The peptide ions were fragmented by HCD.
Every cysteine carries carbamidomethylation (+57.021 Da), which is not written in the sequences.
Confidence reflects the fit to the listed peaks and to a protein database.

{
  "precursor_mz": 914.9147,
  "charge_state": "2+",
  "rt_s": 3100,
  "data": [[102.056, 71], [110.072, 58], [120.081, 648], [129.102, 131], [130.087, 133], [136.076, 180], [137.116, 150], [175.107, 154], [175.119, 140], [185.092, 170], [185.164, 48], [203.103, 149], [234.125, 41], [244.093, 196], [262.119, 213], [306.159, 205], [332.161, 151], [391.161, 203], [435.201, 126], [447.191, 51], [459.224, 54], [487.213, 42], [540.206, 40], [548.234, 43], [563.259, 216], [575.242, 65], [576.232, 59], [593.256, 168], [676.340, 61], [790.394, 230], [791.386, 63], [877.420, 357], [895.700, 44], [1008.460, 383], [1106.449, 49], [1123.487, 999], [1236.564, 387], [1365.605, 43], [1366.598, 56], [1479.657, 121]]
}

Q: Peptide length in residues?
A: It has 15 residues.

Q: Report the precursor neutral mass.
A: Take the m/z, subtract 1.00728, multiply what remains by 2, and you get 1827.815 Da.

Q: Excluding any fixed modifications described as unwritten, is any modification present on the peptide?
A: No modifications to list.

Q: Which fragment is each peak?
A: [(175.12, "y1 +R"), (306.16, "y2 +M"), (435.20, "y3 +E"), (563.26, "y4 +Q"), (676.34, "y5 +I"), (790.39, "y6 +N"), (877.42, "y7 +S"), (1008.46, "y8 +M"), (1123.49, "y9 +D"), (1236.56, "y10 +I"), (1365.61, "y11 +E"), (1479.66, "y12 +N"), (203.10, "b2 +TT"), (593.26, "b5 +FNE"), (185.09, "b2-H2O"), (332.16, "b3-H2O"), (447.19, "b4-NH3"), (575.24, "b5-H2O"), (576.23, "b5-NH3"), (175.11, "a2"), (234.13, "internal FN-CO"), (244.09, "internal NE"), (262.12, "internal FN"), (391.16, "internal FNE"), (102.06, "imm E"), (120.08, "imm F"), (1366.60, "y11 13C")]

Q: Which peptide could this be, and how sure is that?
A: TTFNEIDMSNIQEMR (confidence 99%)